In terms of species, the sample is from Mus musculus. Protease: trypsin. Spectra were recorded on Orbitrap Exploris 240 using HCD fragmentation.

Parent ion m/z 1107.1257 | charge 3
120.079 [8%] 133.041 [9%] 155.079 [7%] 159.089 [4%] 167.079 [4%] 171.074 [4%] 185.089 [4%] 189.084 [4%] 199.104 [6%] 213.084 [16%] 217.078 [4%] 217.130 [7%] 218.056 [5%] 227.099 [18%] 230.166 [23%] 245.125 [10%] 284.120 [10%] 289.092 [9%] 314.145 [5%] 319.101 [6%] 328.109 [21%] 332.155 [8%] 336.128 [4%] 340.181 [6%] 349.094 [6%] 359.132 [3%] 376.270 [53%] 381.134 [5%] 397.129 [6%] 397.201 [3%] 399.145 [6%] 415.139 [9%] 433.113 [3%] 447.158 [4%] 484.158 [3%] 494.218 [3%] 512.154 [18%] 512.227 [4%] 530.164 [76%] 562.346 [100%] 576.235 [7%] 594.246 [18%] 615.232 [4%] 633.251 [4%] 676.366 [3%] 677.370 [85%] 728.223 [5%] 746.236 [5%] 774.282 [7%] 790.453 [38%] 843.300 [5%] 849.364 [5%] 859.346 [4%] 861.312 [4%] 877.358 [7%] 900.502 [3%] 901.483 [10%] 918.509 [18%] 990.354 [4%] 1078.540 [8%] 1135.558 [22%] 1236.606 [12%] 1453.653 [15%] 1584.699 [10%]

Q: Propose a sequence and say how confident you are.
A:
1. SEPDDSDPFSFDGPEIMGC[Carbamidomethyl]TGC[Carbamidomethyl]QIDWK[TMT6plex] 99%

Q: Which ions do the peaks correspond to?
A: 120.08 (Imm-F), 133.04 (Imm-C(cam)), 155.08 (internal-GP), 159.09 (Imm-W), 185.09 (internal-PD-CO), 189.08 (a(2)+), 199.10 (internal-EP-CO), 213.08 (internal-PD), 217.08 (b(2)+), 217.13 (internal-PF-CO), 218.06 (internal-GC[Carbamidomethyl]), 227.10 (internal-EP), 230.17 (cleaved tag), 245.13 (internal-PF), 284.12 (internal-GPE), 289.09 (internal-C[Carbamidomethyl]Q), 314.15 (internal-PFS-H2O), 319.10 (internal-GC[Carbamidomethyl]T), 328.11 (internal-PDD), 332.16 (internal-PFS), 340.18 (internal-PEI), 349.09 (internal-MGC[Carbamidomethyl]), 376.27 (y(1)+), 397.20 (internal-GPEI), 399.15 (internal-DGPE), 415.14 (internal-PDDS), 433.11 (internal-DDSD), 447.16 (internal-TGC[Carbamidomethyl]Q), 530.16 (internal-PDDSD), 562.35 (y(2)+), 594.25 (internal-PFSFD), 677.37 (y(3)+), 728.22 (b(7)-H2O+), 746.24 (b(7)+), 790.45 (y(4)+), 900.50 (y(5)-H2O+), 901.48 (y(5)-NH3+), 918.51 (y(5)+), 990.35 (b(9)+), 1078.54 (y(6)+), 1135.56 (y(7)+), 1236.61 (y(8)+), 1453.65 (y(10)+), 1584.70 (y(11)+)

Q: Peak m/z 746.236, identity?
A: That's b(7)+ at m/z 746.236, in other words the first 7 residues (SEPDDSD), charge 1+.